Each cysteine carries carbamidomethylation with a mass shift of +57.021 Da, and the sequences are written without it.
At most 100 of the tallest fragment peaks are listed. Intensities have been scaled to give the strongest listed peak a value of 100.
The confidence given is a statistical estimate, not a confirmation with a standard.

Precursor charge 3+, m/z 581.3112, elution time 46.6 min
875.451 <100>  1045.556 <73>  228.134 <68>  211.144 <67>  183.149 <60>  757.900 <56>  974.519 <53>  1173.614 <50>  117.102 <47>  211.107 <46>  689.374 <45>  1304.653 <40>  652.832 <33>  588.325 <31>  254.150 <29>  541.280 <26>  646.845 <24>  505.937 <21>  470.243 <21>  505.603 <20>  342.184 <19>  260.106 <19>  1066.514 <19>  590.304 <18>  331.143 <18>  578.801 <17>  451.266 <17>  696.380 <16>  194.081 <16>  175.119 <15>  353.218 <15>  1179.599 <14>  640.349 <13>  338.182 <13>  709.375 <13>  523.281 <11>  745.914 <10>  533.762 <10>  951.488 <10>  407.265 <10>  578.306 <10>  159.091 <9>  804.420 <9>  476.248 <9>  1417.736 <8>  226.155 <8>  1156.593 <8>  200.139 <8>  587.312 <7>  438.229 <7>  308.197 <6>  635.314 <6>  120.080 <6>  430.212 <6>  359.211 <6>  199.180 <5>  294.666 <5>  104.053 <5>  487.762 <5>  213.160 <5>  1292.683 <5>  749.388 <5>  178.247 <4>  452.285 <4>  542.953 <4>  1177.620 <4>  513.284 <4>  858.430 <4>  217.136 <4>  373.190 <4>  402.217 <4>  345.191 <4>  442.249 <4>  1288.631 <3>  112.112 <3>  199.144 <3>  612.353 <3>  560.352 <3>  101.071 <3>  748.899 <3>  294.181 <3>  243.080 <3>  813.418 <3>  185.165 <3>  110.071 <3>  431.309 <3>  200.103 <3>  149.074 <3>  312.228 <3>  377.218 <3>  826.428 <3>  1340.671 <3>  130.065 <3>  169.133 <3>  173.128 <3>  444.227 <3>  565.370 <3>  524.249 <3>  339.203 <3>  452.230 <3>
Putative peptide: VQPLMQAVWTHLYR
Confidence: 0.99
Not ruled out: none
Modified residues: none | Monoisotopic mass: 1740.9134 Da | Mass error: -0.9 ppm | Matched intensity: 73% | Cleavages seen: 12 of 13 | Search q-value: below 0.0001 | Neutral mass: 1740.912 Da | Stretches of unproven order: V1-Q2
Identified fragments:
175.119,y_1
338.182,y_2
451.266,y_3
588.325,y_4
294.666,y_4^2
689.374,y_5
345.191,y_5^2
875.451,y_6
438.229,y_6^2
974.519,y_7
487.762,y_7^2
1045.556,y_8
523.281,y_8^2
1173.614,y_9
587.312,y_9^2
1304.653,y_10
652.832,y_10^2
1417.736,y_11
709.375,y_11^2
757.900,y_12^2
505.603,y_12^3
228.134,b_2
858.430,y_6-17
1156.593,y_9-17
578.306,y_9-18^2
578.801,y_9-17^2
748.899,y_12-18^2
749.388,y_12-17^2
813.418,y_13-17^2
211.107,b_2-17
200.139,a_2
183.149,int(PL-28)
200.103,int(QA)
211.144,int(PL)
260.106,int(MQ)
331.143,int(MQA)
339.203,int(QPL)
342.184,int(PLM)
373.190,int(LMQ)
430.212,int(MQAV)
444.227,int(LMQA)
470.243,int(QPLM)
541.280,int(PLMQA)
640.349,int(PLMQAV)
101.071,Imm-Q
104.053,Imm-M
110.071,Imm-H
159.091,Imm-W
505.937,y_12^3 13C

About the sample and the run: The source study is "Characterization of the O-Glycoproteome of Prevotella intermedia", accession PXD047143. Source organism: Prevotella intermedia ATCC 25611 = DSM 20706. The sample: strain: ATCC 25611. For digestion, trypsin was used. Acquisition was done on Orbitrap Fusion Lumos.